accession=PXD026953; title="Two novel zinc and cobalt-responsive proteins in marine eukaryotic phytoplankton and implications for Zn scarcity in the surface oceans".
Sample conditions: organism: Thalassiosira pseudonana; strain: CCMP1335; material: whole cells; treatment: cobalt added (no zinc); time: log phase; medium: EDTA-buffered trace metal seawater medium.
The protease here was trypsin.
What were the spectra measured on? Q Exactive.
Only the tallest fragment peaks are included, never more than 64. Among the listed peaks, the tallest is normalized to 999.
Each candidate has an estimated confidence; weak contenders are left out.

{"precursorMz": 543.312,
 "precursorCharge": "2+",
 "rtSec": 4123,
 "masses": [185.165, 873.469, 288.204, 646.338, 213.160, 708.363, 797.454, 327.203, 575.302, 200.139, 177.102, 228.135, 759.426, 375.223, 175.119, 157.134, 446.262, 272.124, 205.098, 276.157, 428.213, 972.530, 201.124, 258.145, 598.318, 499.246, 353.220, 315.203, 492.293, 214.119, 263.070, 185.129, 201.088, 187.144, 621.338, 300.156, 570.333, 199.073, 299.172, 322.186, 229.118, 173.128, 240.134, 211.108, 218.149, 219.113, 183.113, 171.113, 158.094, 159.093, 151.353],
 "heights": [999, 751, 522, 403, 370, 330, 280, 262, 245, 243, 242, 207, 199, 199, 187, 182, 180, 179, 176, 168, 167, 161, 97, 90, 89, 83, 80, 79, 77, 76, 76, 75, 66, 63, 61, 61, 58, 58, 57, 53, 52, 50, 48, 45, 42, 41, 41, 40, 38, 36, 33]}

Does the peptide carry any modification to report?
No reportable modification.

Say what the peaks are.
157.13  internal LA-CO
171.11  internal AV
185.13  internal LA
185.17  a2
200.14  internal NL-CO
201.09  internal AE
201.12  internal VE-CO
211.11  internal VE-H2O
213.16  b2
214.12  internal VN
228.14  internal NL
229.12  internal VE
258.15  y2-H2O
272.12  internal AEA
276.16  y2
299.17  internal NLA
300.16  internal EAV
327.20  b3
375.22  y3
428.21  internal NLAE
446.26  y4
575.30  y5
646.34  y6
759.43  y7
873.47  y8
972.53  y9

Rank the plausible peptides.
IVNLAEAVEK (0.99)

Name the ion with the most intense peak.
Peak m/z 185.165 -> a2: the first 2 residues (IV), charge 1+, minus CO.

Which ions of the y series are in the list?
y2, y3, y4, y5, y6, y7, y8 and y9.

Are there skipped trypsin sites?
It has none.

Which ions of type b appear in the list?
b2 and b3.